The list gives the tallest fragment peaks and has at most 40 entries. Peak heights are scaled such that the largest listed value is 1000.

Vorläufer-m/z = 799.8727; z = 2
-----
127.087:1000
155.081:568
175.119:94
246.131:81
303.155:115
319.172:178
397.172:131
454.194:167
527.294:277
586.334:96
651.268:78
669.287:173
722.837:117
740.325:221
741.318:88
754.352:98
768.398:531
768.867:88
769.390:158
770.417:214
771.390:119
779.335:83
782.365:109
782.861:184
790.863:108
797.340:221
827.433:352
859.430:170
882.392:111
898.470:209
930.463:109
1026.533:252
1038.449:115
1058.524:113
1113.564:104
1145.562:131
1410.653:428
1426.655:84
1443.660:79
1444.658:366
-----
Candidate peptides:
1. GPP[+15.9949]GESGAAGP[+15.9949]SGP[+15.9949]IGSR (prob. 40%)
Neutral mass: 1597.731 Da
Peaks accounted for: a2 at 127.087, b2 at 155.081, y1 at 175.119, y3 at 319.172, int. PP[+15.9949]GE at 397.172, b5 at 454.194, y5-H2O at 527.294, b8-H2O at 651.268, b8 at 669.287, y16^2+ at 722.837, b9 at 740.325, b10-H2O at 779.335, prec-H2O^2+ at 790.863, b10 at 797.340, y9 at 859.430, y10 at 930.463, y12 at 1058.524, y13 at 1145.562, y16-H2O at 1426.655, y16 at 1444.658

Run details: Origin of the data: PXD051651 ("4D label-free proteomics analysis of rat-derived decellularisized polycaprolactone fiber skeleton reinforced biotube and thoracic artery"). This sample is of Rattus norvegicus origin. Sample details: material: decellularized polycaprolactone fiber reinforced biotube. Proteins were cut into peptides with trypsin. MS/MS on Orbitrap Fusion, fragmentation by HCD.